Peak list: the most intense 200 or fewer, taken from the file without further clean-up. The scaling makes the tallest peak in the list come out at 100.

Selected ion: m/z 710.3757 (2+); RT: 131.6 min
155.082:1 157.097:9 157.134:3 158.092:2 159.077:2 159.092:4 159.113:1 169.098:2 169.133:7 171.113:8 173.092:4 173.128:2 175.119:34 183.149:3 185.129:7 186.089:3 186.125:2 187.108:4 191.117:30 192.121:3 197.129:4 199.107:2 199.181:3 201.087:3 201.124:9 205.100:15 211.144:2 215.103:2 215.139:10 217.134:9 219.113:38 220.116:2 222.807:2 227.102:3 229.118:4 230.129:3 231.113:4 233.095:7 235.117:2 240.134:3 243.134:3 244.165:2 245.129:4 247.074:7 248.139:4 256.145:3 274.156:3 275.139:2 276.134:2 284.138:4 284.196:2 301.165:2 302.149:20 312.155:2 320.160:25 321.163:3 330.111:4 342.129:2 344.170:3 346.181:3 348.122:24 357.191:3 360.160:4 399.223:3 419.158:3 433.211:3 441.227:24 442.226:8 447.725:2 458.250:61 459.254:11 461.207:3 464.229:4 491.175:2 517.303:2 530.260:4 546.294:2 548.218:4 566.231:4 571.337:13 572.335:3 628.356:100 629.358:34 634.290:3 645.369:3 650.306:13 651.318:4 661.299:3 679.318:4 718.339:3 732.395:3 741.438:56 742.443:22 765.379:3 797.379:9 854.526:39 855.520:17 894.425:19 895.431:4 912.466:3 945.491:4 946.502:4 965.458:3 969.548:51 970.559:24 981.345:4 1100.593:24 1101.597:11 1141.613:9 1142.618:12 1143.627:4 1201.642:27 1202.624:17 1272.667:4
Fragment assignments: y(1) (175.119) | y(3) (458.250) | y(4) (571.337) | y(5) (628.356) | y(6) (741.438) | y(7) (854.526) | y(8) (969.548) | y(9) (1100.593) | y(10) (1201.642) | y(11) (1272.667) | b(2) (219.113) | b(3) (320.160) | b(5) (566.231) | b(6) (679.318) | y(1)-NH3 (158.092) | y(2)-NH3 (344.170) | y(3)-NH3 (441.227) | b(3)-H2O (302.149) | b(5)-H2O (548.218) | b(6)-H2O (661.299) | a(2) (191.117) | a(6) (651.318) | internal AT-H2O (155.082) | internal IG (171.113) | internal AT (173.092) | internal LP-CO (183.149) | internal DL-CO (201.124) | internal TM-CO (205.100) | internal LP (211.144) | internal DL (229.118) | internal TM (233.095) | internal MD (247.074) | internal PW-CO (256.145) | internal PW (284.138) | internal LIG (284.196) | internal TMD-H2O (330.111) | internal TMD (348.122) | internal MDL (360.160) | internal DLIG (399.223) | internal ATMD (419.158) | internal TMDL (461.207) | imm W (159.092) | a(2) 13C (192.121) | b(2) 13C (220.116) | b(3) 13C (321.163) | y(3)-NH3 13C (442.226) | y(3) 13C (459.254) | y(4) 13C (572.335) | y(5) 13C (629.358) | y(6) 13C (742.443) | y(8) 13C (970.559) | y(9) 13C (1101.597)
Match: FATMDLIGLPWR (0.99)
Modified residues: none | Chemical formula: C67H102N16O16S | Calculated mass: 1418.7380 Da | Mass error: -0.8 ppm | Explained intensity: 74% | Bond coverage: 10 of 11 | Source protein: Proline--tRNA ligase (proS, Q5LUD3) | Species: Ruegeria pomeroyi | Observed mass: 1418.737 Da

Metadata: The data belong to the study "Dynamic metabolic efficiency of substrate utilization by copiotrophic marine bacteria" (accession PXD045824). Species in the dataset: Alteromonas macleodii and Ruegeria pomeroyi DSS-3. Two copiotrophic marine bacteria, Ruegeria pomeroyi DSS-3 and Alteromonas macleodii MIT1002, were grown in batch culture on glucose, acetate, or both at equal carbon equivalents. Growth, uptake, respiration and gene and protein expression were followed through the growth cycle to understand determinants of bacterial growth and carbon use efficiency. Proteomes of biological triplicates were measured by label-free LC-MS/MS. The sample: strain: DSS-3; material: cells; medium: acetate. Digest: trypsin. Source instrument: Orbitrap Fusion.